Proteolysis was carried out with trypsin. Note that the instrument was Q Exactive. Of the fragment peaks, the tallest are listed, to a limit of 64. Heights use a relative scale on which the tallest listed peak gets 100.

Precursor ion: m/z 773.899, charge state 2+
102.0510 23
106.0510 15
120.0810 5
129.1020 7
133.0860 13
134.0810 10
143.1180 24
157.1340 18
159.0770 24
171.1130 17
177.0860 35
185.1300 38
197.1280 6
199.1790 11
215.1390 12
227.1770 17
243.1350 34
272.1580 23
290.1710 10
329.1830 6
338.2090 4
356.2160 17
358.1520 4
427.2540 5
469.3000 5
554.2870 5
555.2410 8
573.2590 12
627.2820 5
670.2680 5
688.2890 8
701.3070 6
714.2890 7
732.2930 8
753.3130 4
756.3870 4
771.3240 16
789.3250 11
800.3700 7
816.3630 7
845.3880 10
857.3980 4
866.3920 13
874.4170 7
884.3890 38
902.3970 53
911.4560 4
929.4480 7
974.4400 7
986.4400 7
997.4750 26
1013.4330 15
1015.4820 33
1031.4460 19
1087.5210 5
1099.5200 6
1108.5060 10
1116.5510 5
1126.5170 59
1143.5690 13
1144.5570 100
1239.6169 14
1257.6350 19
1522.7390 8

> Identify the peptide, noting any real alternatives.
GLGTDEDTLIEILAS
Estimated confidence: confident

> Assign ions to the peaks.
106.0510 y1 | 143.1180 a2 | 157.1340 int(LA-CO) | 159.0770 y2-H2O | 171.1130 b2 | 177.0860 y2 | 185.1300 int(LA) | 197.1280 int(TL-H2O) | 199.1790 int(LI-CO) | 215.1390 int(TL) | 227.1770 int(LI) | 243.1350 int(IE) | 272.1580 y3-H2O | 290.1710 y3 | 329.1830 b4 | 338.2090 int(LIE-H2O) | 356.2160 int(LIE) | 427.2540 int(EILA) | 469.3000 int(LIEI) | 555.2410 b6-H2O | 573.2590 b6 | 670.2680 b7-H2O | 688.2890 b7 | 771.3240 b8-H2O | 789.3250 b8 | 874.4170 a9 | 884.3890 b9-H2O | 902.3970 b9 | 997.4750 b10-H2O | 1015.4820 b10 | 1116.5510 a11 | 1126.5170 b11-H2O | 1144.5570 b11 | 1239.6169 b12-H2O | 1257.6350 b12

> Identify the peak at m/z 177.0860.
Identity of m/z 177.0860: y2 - the last 2 residues (AS), charge 1+.